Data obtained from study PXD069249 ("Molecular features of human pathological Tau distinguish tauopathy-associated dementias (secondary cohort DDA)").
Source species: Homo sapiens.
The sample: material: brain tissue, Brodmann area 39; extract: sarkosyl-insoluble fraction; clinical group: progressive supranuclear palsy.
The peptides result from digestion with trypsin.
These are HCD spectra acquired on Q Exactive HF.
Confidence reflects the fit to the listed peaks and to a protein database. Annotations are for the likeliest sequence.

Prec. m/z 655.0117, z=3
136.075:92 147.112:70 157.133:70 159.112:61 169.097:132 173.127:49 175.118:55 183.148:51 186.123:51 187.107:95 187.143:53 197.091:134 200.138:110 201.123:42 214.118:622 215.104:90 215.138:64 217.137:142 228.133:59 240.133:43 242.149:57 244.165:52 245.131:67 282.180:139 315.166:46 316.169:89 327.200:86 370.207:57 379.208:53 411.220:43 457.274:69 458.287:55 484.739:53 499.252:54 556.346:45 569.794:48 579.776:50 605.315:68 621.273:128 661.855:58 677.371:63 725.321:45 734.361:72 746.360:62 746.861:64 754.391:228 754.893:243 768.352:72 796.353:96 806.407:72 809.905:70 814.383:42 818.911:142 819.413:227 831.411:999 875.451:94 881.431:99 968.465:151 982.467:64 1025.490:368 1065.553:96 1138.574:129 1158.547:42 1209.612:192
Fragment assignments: 831.411 is y8 | 214.118 is b2 | 1025.490 is y10 | 754.893 is y16 2+ isotope | 754.391 is y16 2+ | 819.413 is y17 2+ isotope | 1209.612 is y12 | 968.465 is y9 | 818.911 is y17 2+ | 197.091 is b2-NH3 | 1138.574 is y11 | 621.273 is y6 | 200.138 is int. NI-CO | 875.451 is y18 2+ | 327.200 is b3 | 734.361 is y7 | 809.905 is y17-H2O 2+ | 605.315 is y12 2+ | 228.133 is int. NI | 661.855 is y13 2+ | 242.149 is int. GAI | 175.118 is y1 | 484.739 is y9 2+ | 379.208 is int. ALGH | 186.123 is a2 | 569.794 is y11 2+ | 814.383 is y8-NH3
Best candidate: VNIEGGAIALGHPLGASGC(pam)R
Assignment confidence: medium, 70%
Lower-ranked matches: none found